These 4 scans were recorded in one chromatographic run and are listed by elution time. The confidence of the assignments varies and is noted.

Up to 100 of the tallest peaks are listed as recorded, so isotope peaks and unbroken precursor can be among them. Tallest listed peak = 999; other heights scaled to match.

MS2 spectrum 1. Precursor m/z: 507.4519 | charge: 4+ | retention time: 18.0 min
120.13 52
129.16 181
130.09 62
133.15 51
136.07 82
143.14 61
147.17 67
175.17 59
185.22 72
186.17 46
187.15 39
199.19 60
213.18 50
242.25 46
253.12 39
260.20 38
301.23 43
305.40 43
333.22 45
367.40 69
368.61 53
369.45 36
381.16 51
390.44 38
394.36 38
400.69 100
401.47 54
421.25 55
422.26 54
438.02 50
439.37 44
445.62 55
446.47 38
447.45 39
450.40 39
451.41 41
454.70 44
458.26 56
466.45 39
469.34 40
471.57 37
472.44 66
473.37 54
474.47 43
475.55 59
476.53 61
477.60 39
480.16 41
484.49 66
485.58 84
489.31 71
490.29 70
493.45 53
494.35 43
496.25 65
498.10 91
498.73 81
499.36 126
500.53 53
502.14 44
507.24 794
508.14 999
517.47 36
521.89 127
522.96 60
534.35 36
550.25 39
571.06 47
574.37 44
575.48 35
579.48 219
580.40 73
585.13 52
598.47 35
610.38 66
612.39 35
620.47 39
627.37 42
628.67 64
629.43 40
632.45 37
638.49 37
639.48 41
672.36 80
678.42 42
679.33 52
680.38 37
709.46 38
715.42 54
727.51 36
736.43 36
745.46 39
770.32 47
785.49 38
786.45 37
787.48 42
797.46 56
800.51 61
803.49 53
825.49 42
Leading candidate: DHAGDNC(+57.02)VDGC(+57.02)FKEC(+57.02)GGK via the M+1 peak [99%]
PTMs: carbamidomethylation on C7, carbamidomethylation on C11 and carbamidomethylation on C15
Protein match: WSC domain-containing protein (A0A913XL14)
Position in protein: 245-262
Residues whose order the peaks leave open: D1-H2, A3-G4, G10-C11, C15-G17
Fragment annotation: Imm-F = 120.13, y1-H2O = 129.16, y1 = 147.17, b2 = 253.12, b4 = 381.16, y4 = 421.25, b5 = 496.25, y9^2+ = 521.89, y5 = 550.25, y10^2+ = 579.48, b6 = 610.38, y6 = 678.42, b7 = 770.32, b14^2+ = 803.49, y7 = 825.49

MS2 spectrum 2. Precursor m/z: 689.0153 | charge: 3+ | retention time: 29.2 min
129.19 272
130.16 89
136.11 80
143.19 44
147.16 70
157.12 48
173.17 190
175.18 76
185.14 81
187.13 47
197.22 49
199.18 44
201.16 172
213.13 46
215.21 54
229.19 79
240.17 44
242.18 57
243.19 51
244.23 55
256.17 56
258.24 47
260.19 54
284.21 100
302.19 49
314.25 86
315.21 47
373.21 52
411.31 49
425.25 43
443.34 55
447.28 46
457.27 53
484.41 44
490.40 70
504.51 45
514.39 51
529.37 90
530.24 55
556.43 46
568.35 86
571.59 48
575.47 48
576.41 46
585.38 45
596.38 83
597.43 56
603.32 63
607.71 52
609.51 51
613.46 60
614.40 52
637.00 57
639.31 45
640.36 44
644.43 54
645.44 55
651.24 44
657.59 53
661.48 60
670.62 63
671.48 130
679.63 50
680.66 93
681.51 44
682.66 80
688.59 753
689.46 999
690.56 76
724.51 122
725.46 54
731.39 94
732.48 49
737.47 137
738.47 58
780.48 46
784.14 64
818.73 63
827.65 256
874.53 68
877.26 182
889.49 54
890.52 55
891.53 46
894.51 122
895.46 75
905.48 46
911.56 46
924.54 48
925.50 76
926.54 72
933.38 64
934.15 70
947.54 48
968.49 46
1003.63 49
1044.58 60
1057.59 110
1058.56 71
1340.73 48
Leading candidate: DRPNIKPWYYSDERPK via the M+1 peak [99%]
PTMs: none
Protein match: Glutathione S-transferase (A0A913XSU7)
Position in protein: 211-226
Residues whose order the peaks leave open: D1-P3, E13-R14
Fragment annotation: y1-H2O = 129.19, Imm-Y = 136.11, y1 = 147.16, b3^2+ = 185.14, b4^2+ = 242.18, y2 = 244.23, b7^2+ = 411.31, b8^2+ = 504.51, y4 = 529.37, a5 = 568.35, b5 = 596.38, y5 = 644.43, b6 = 724.51, b6 M+1 = 725.46, y6 = 731.39, y6 M+1 = 732.48, y7 = 894.51, y7 M+1 = 895.46, y8 = 1057.59, y8 M+1 = 1058.56, y10 = 1340.73

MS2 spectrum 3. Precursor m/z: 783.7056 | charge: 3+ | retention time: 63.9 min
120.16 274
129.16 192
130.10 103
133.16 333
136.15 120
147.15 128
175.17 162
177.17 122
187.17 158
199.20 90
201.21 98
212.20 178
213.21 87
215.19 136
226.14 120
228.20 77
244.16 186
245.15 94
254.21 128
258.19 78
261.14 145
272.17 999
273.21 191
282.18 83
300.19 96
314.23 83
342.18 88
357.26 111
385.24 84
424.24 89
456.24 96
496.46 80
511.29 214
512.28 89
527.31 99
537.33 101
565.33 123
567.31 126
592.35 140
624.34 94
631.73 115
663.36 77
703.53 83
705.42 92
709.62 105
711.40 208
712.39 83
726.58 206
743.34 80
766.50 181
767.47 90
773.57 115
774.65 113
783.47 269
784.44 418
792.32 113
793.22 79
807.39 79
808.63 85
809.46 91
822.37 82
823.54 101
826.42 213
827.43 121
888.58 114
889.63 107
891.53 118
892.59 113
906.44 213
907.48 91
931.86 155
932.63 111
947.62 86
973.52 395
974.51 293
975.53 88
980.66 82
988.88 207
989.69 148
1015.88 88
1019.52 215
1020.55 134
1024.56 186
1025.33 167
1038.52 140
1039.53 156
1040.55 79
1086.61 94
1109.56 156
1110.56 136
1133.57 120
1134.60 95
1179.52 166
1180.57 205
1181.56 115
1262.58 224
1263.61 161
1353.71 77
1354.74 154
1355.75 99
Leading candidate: VDVNHPDEINEIFDSISYNK via the M+1 peak [99%]
PTMs: none
Residues whose order the peaks leave open: V1-D2, N4-H5, P6-E8
Fragment annotation: Imm-F = 120.16, y1-H2O = 129.16, Imm-Y = 136.15, y1 = 147.15, a2 = 187.17, b2 = 215.19, y2-NH3 = 244.16, y2 = 261.14, b3 = 314.23, y3 = 424.24, y4 = 511.29, y4 M+1 = 512.28, a5 = 537.33, b5 = 565.33, b10^2+ = 567.31, y5 = 624.34, b11^2+ = 631.73, y6 = 711.40, y6 M+1 = 712.39, y7 = 826.42, y7 M+1 = 827.43, b8 = 906.44, b8 M+1 = 907.48, y8 = 973.52, y8 M+1 = 974.51, b9 = 1019.52, b9 M+1 = 1020.55, y9 = 1086.61, b10 = 1133.57, b10 M+1 = 1134.60, b11 = 1262.58, b11 M+1 = 1263.61

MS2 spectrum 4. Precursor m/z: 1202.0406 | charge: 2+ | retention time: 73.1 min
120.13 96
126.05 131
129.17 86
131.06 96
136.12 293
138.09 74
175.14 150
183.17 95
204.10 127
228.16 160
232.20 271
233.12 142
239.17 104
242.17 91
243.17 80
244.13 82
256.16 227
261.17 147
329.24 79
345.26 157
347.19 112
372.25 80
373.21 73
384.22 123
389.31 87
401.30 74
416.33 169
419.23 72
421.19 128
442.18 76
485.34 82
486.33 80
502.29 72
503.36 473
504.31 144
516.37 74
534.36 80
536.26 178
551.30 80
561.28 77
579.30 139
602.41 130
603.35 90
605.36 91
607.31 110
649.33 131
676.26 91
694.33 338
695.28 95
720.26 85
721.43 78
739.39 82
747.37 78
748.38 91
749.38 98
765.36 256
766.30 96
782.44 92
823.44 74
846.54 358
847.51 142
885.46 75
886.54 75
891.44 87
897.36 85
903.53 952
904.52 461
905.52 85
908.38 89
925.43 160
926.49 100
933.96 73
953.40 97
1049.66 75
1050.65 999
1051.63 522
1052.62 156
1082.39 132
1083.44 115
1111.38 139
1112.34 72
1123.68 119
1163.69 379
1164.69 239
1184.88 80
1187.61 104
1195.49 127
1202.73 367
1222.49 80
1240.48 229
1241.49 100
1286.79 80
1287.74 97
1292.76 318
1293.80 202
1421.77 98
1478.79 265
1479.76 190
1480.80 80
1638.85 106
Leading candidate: none found

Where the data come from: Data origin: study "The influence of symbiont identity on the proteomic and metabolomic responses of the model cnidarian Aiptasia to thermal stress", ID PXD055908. Origin (species): Exaiptasia diaphana. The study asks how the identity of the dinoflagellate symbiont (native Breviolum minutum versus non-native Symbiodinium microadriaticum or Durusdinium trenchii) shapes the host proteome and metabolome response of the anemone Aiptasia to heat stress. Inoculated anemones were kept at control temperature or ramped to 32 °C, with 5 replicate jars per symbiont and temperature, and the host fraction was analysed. Recorded for this sample: material: host tissue fraction (symbionts removed). The proteins were cleaved with trypsin. The instrument was Orbitrap Fusion Lumos, and the fragmentation method was HCD. MS2 resolution: low (0.5 m/z tolerance).